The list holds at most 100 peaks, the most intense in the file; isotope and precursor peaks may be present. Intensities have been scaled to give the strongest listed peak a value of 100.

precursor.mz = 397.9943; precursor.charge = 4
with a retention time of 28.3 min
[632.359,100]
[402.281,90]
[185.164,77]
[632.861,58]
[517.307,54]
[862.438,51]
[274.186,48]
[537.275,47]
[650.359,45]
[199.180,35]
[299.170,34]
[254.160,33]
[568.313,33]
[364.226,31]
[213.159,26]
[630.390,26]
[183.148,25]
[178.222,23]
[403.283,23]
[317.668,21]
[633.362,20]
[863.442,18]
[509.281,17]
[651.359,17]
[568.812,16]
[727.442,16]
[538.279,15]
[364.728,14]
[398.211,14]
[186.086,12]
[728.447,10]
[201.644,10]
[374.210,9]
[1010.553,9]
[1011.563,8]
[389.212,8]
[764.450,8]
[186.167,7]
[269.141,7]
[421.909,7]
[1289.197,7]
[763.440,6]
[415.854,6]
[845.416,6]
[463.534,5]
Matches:
  VILPRPGEPLDVRK	near certain, 99%
Modified residues: none; Chemical formula: C72H125N21O19; Monoisotopic mass: 1587.9461 Da; Precursor mass error: +1.3 ppm; Matched intensity: 59%; Cleavages seen: 7 of 13; Protein match: Galactofuranosyltransferase GlfT2 (glfT2, A0R628); Location: 23-36; Neutral mass: 1587.948 Da; Residues whose order the peaks leave open: V1-I2, P4-R5, P6-E8, V12-K14
Peak identities:
402.281,y3
201.644,y3^2+
517.307,y4
630.390,y5
727.442,y6
364.226,y6^2+
1010.553,y9
632.359,y11^2+
421.909,y11^3+
213.159,b2
185.164,a2
254.160,internal PR
537.275,internal PRPGE
186.167,a2 13C
364.728,y6^2+ 13C
403.283,y3 13C
538.279,internal PRPGE 13C
632.861,y11^2+ 13C
633.362,y11^2+ 13C2
728.447,y6 13C
1011.563,y9 13C

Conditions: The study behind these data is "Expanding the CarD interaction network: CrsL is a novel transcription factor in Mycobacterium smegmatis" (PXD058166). Source organism: Mycolicibacterium smegmatis. Sample conditions: material: cells; genotype: ApeB-FLAG; treatment: anhydrotetracycline induction; dose: 10 ng/mL anhydrotetracycline; time: stationary phase (24 h); medium: Middlebrook 7H9 with 0.2% glycerol and 0.05% Tween 80; extract: anti-FLAG immunoprecipitation eluate. Proteolysis was carried out with trypsin. The instrument in this experiment was Orbitrap Fusion Lumos; ions were fragmented by HCD.